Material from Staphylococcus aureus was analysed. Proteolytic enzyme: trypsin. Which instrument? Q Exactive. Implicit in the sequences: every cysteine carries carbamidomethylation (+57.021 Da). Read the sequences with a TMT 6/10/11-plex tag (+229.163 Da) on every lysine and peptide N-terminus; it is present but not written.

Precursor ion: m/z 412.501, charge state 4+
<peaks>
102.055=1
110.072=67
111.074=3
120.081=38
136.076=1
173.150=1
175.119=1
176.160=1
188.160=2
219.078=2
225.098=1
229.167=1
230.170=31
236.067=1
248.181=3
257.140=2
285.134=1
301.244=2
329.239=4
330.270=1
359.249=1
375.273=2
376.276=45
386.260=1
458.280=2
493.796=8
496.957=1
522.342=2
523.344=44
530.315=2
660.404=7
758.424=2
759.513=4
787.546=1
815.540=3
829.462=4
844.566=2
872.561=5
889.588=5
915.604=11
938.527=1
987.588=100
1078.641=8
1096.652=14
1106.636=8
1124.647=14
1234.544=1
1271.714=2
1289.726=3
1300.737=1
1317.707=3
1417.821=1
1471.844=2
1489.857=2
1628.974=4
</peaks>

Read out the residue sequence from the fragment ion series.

The precursor ion at m/z 412.501 carries charge 4+, so its neutral mass is 1645.975 Da.

Beginning at water plus a proton (19.018), read the y ions from the C-terminus:
y1 376.276: +357.258 = K(+229.16)
y2 523.344: +147.068 = F
y3 660.404: +137.060 = H
What remains between the final y ion and the whole peptide (MH+)? 986.58 = a gap, left open

b ladder, starting at 1.007 for a proton, read from the N-terminus:
b1 329.239: +328.232 = V with the terminal +229.16
b2 458.280: +129.041 = E
b3 815.540: +357.260 = K(+229.16)
b4 872.561: +57.021 = G
b5 987.588: +115.027 = D
b6 1124.647: +137.059 = H
b7 1271.714: +147.067 = F
MH+ minus water minus the last b ion: 357.26 = K(+229.16)

Spectrum assigned to VEKGDHFK (calc. 1645.976 Da).

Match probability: 0.99
Explained peaks: 987.588 [b5] | 110.072 [immonium H] | 376.276 [y1] | 523.344 [y2] | 120.081 [immonium F] | 230.170 [cleaved tag] | 1096.652 [a6] | 1124.647 [b6] | 1106.636 [b6-H2O] | 660.404 [y3] | 872.561 [b4] | 329.239 [b1] | 815.540 [b3] | 111.074 [immonium H iso1] | 301.244 [a1] | 1271.714 [b7] | 844.566 [a4] | 458.280 [b2] | 530.315 [int KGD] | 257.140 [int HF-CO] | 787.546 [a3] | 1300.737 [y7-H2O] | 359.249 [y1-NH3] | 102.055 [immonium E] | 285.134 [int HF]